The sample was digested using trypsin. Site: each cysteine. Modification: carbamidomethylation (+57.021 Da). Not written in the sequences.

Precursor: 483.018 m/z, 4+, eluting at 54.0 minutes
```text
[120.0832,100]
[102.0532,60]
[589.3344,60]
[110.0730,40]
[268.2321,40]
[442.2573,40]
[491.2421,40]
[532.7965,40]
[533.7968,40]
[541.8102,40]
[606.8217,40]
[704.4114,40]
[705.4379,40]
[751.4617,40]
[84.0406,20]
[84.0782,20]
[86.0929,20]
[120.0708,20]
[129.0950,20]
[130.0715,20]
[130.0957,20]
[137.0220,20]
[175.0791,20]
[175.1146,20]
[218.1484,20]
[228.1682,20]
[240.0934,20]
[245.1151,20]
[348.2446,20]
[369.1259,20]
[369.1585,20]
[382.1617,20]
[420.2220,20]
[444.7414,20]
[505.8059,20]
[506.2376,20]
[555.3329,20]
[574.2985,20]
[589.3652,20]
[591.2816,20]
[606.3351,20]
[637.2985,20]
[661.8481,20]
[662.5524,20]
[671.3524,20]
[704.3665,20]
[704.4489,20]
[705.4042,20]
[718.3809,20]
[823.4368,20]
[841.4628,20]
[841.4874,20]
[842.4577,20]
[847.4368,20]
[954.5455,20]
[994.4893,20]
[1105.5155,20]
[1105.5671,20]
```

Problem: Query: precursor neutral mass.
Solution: 1928.043 Da = 4 × (m/z − 1.00728).

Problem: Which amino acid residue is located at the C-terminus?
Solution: Residue: lysine (K).

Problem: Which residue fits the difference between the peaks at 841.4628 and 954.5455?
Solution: Observed difference: 113.0827. Matching residue: leucine or isoleucine (L/I). Residue mass: 113.0841.

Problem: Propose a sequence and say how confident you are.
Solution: KVVDFEEQLHPFLEAK (high)

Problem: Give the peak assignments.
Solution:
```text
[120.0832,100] F immonium
[102.0532,60] unassigned
[589.3344,60] b5
[110.0730,40] H immonium
[268.2321,40] unassigned
[442.2573,40] b4
[491.2421,40] unassigned
[532.7965,40] y9-H2O 2+
[533.7968,40] unassigned
[541.8102,40] y9 2+
[606.8217,40] unassigned
[704.4114,40] y6
[705.4379,40] unassigned
[751.4617,40] unassigned
[84.0406,20] unassigned
[84.0782,20] unassigned
[86.0929,20] unassigned
[120.0708,20] unassigned
[129.0950,20] unassigned
[130.0715,20] unassigned
[130.0957,20] unassigned
[137.0220,20] unassigned
[175.0791,20] unassigned
[175.1146,20] unassigned
[218.1484,20] y2
[228.1682,20] b2
[240.0934,20] unassigned
[245.1151,20] unassigned
[348.2446,20] unassigned
[369.1259,20] unassigned
[369.1585,20] unassigned
[382.1617,20] unassigned
[420.2220,20] unassigned
[444.7414,20] unassigned
[505.8059,20] unassigned
[506.2376,20] unassigned
[555.3329,20] unassigned
[574.2985,20] unassigned
[589.3652,20] unassigned
[591.2816,20] unassigned
[606.3351,20] y10 2+
[637.2985,20] unassigned
[661.8481,20] b11 2+
[662.5524,20] unassigned
[671.3524,20] unassigned
[704.3665,20] unassigned
[704.4489,20] unassigned
[705.4042,20] unassigned
[718.3809,20] b6
[823.4368,20] y7-H2O
[841.4628,20] y7
[841.4874,20] unassigned
[842.4577,20] unassigned
[847.4368,20] b14-H2O 2+
[954.5455,20] y8
[994.4893,20] unassigned
[1105.5155,20] unassigned
[1105.5671,20] unassigned
```

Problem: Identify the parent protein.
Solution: ATP synthase subunit alpha (atpA, P55987, Helicobacter pylori), residues 453 to 468.

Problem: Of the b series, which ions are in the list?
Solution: b2, b4, b5, b6 and b11.

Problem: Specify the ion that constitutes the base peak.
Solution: Peak m/z 120.0832 -> F immonium: the immonium ion of phenylalanine.